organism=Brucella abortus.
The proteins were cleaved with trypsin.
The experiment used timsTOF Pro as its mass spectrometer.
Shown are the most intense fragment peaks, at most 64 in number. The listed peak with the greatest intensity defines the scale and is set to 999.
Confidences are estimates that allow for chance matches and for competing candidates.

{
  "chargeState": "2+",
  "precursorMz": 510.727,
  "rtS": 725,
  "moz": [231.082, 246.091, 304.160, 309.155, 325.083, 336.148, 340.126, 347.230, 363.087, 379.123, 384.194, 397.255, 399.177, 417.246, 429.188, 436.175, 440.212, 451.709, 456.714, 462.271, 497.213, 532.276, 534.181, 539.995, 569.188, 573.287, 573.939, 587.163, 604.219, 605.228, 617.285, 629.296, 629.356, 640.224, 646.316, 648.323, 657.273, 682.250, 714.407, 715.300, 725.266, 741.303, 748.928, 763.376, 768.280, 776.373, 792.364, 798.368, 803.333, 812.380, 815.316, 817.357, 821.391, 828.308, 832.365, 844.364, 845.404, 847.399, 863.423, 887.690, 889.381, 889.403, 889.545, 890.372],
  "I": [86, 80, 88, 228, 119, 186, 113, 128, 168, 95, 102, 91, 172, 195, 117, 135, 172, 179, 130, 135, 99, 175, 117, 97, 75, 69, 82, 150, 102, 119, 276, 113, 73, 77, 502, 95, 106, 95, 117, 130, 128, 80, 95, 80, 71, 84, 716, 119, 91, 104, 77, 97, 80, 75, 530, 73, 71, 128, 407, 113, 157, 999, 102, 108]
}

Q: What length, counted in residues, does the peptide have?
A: Length: 9 residues.

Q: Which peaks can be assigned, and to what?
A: 304.160: y2, 417.246: y3, 532.276: y4, 646.316: y5, 889.403: y8, 246.091: b3, 629.296: y5-NH3, 828.308: b8-H2O

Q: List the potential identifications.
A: MGGENDIER
ID confidence: 0.99

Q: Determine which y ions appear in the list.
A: y2, y3, y4, y5 and y8.